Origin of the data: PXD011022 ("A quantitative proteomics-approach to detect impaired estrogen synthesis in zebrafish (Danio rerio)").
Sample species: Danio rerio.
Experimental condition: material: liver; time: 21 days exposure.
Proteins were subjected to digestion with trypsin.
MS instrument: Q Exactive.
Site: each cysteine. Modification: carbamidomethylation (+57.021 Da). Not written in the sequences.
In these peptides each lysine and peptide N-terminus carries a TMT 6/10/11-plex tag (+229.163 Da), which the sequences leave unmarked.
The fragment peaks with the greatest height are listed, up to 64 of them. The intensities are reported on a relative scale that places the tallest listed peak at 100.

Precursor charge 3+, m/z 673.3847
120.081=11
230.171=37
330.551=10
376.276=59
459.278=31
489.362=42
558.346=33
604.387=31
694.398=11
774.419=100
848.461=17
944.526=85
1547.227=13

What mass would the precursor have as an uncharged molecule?
Take the m/z, subtract 1.00728, multiply what remains by 3, and you get 2017.132 Da.

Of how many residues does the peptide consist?
14 amino acid residues.

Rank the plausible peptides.
TQVTDLGLIEDDLK
Conf.: near certain, 99%

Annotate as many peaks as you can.
b5 = 774.419; b7 = 944.526; y1 = 376.276; y2 = 489.362; tag ion = 230.171; b3 = 558.346; b2 = 459.278; y3 = 604.387; y5 = 848.461